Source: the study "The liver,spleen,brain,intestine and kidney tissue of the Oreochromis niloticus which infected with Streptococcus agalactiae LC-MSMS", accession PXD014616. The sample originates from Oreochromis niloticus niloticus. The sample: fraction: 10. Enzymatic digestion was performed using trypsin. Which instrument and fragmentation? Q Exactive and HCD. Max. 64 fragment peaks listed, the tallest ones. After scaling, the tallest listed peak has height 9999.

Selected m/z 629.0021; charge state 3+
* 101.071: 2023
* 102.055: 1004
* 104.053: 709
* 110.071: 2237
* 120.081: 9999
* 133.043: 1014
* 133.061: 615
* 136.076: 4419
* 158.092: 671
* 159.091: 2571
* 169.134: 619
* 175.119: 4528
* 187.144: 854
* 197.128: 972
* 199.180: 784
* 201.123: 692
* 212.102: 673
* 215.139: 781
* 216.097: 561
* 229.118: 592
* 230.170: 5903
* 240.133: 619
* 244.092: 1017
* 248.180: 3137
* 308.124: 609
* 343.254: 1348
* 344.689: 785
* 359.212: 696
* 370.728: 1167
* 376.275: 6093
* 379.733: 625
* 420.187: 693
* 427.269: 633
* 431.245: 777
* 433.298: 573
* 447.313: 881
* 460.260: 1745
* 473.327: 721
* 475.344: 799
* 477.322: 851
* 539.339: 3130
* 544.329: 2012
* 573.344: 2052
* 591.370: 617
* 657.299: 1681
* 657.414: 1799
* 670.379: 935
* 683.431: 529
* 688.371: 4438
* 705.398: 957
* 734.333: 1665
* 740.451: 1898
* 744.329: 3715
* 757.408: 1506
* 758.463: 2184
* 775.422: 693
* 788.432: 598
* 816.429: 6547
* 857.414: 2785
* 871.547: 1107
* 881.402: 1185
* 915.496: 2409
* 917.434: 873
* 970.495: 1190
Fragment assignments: {"y1 +R": 175.12, "y5": 657.30, "y6 +S": 744.33, "y7 +L": 857.41, "y8 +L": 970.50, "b1 +(tmt)-E": 359.21, "b2 +T": 460.26, "b3 +L": 573.34, "b4 +D": 688.37, "b5 +Q": 816.43, "b6 +V": 915.50, "y1-NH3": 158.09, "y3-NH3": 420.19, "a5": 788.43, "int TL-CO": 187.14, "int TL-H2O": 197.13, "int LS": 201.12, "int TL": 215.14, "int DQ-CO": 216.10, "int LD": 229.12, "int DQ": 244.09, "int SGY": 308.12, "Imm-Q": 101.07, "Imm-E": 102.06, "Imm-F": 120.08, "Imm-Y": 136.08, "cleaved tag": 230.17}
Best hit: (tmt)-ETLDQVLLSGYFDR - near certain
Modifications: a TMT 6/10/11-plex tag on the N-terminus | Chemical formula: C82[13C]4H134N19[15N]O27 | Error: +0.7 ppm | Protein: Cell cycle associated protein 1b (CAPRIN1, I3JP30) | Residues: 218-231 | Neutral mass: 1883.984 Da